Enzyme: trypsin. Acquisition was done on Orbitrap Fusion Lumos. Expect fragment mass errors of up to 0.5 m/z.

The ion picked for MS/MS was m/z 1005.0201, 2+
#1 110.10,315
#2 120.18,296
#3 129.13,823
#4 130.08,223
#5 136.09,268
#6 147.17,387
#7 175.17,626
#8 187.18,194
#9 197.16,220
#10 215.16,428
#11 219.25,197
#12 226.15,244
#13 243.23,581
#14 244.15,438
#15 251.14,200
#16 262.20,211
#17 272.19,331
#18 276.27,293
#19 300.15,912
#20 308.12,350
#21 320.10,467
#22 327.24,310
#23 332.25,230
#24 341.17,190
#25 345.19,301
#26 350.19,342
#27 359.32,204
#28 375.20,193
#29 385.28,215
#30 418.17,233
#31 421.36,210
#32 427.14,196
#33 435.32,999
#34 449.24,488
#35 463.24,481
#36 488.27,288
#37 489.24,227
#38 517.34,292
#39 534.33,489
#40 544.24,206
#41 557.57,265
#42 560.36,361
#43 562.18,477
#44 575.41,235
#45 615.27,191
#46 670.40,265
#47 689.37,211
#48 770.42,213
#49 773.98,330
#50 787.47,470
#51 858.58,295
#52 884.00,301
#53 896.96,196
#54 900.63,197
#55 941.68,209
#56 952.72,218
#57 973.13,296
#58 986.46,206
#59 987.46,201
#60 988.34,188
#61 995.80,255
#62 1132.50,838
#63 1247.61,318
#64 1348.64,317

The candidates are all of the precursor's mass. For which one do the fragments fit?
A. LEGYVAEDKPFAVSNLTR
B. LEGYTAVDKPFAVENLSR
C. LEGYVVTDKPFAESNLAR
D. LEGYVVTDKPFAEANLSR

(D)
Matching the b and y ions to the spectrum gives 11 for A, 9 for B, 13 for C and 15 for D.

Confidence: firm
Peak identities: 175.17 y(1), 262.20 y(2), 375.20 y(3), 560.36 y(5), 689.37 y(6), 1132.50 y(10), 1247.61 y(11), 1348.64 y(12), 773.98 y(14)^2, 884.00 y(16)^2, 243.23 b(2), 300.15 b(3), 463.24 b(4), 562.18 b(5), 986.46 y(9)-H2O, 544.24 b(5)-H2O, 215.16 a(2), 272.19 a(3), 534.33 a(5), 120.18 imm(F), 136.09 imm(Y)